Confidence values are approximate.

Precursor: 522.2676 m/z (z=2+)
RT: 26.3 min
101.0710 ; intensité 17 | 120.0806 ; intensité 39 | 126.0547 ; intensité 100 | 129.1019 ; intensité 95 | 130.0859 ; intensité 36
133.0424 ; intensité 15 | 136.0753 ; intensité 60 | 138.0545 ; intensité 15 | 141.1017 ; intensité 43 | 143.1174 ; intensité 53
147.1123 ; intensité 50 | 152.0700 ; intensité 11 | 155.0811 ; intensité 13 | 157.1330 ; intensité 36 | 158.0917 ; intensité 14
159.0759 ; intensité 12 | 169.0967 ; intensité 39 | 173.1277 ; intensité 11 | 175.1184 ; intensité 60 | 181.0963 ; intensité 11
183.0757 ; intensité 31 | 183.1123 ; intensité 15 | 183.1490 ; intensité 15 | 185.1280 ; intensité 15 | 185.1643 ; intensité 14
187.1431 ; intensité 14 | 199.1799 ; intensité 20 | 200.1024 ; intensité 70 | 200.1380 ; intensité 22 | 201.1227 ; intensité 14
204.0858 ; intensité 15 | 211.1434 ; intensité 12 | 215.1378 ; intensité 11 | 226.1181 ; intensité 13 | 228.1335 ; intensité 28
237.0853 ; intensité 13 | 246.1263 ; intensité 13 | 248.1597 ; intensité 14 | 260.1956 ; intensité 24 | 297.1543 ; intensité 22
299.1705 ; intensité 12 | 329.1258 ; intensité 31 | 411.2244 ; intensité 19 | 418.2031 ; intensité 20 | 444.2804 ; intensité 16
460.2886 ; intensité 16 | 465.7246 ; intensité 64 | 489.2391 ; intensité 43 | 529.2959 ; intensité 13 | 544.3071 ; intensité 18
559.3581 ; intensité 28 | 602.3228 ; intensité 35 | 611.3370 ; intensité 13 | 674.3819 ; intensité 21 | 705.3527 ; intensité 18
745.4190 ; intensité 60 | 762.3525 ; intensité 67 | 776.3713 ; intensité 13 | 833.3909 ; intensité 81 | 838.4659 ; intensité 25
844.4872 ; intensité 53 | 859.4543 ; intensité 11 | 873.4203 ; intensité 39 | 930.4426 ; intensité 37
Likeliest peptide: IPAC(+57.02)IAGE(+57.02)R
Probability: 0.75
Neutral mass: 1042.521 Da
Annotated peaks: 133.0424 C(cam) immonium, 158.0917 y1-NH3, 175.1184 y1, 183.1490 a2, 211.1434 b2, 329.1258 internal PAC(+57.02), 418.2031 y3, 465.7246 y8^2+, 489.2391 y4, 602.3228 y5, 762.3525 y6, 833.3909 y7, 930.4426 y8

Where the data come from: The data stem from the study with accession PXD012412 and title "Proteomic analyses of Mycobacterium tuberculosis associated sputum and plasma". The study's record names Mycobacterium tuberculosis and Homo sapiens. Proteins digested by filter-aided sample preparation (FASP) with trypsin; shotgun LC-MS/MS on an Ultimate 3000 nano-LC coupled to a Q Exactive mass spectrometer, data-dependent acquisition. The sample: extract: FASP tryptic digest. enzyme=trypsin. Fragmentation: HCD; instrument: Q Exactive.